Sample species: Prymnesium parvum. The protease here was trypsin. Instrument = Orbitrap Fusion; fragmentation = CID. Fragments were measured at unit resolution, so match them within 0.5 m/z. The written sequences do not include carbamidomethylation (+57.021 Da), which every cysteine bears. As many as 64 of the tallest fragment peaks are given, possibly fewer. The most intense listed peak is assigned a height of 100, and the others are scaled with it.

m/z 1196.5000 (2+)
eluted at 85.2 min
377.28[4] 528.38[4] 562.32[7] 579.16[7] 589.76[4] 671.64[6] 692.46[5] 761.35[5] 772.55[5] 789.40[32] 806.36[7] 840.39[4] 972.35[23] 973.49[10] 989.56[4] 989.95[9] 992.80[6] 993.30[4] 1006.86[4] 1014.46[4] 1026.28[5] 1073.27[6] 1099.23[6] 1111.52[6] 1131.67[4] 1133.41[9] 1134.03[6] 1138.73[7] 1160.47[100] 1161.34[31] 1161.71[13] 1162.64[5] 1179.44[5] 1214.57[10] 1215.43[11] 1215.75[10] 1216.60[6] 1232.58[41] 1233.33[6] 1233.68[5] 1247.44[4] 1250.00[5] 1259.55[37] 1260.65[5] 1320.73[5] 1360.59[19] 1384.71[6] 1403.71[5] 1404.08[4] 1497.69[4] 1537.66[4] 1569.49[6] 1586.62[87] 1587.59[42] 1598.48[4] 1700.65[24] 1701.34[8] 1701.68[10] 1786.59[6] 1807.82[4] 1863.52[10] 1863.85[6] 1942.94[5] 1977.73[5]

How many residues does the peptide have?
The peptide is 20 residues long.

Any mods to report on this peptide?
No reportable modification.

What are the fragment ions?
562.32 y(4)-NH3
579.16 y(4)
692.46 b(6)
789.40 b(7)-NH3
806.36 b(7)
840.39 y(6)-NH3
972.35 y(7)
973.49 y(7) M+1
989.56 y(16)(2+)
1014.46 b(9)-H2O
1073.27 y(8)
1111.52 y(18)(2+)
1133.41 b(10)
1160.47 y(9)
1161.34 y(9) M+1
1214.57 b(11)-H2O
1215.43 b(11)-NH3
1232.58 b(11)
1259.55 y(10)
1260.65 y(10) M+1
1360.59 y(11)
1403.71 b(13)-NH3
1569.49 y(13)-NH3
1586.62 y(13)
1587.59 y(13) M+1
1700.65 y(14)
1863.85 y(15)
1942.94 b(17)
1977.73 y(16)

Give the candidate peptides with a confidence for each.
AVMINYNPETVSTDYDECDR
Confidence: 0.99

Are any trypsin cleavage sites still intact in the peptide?
Zero missed sites.

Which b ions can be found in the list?
b6, b7, b10, b11 and b17.

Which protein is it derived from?
Carbamoyl-phosphate synthase small subunit N-terminal domain-containing protein (AB1Y20_019222, A0AB34JTR3), residues 182 to 201.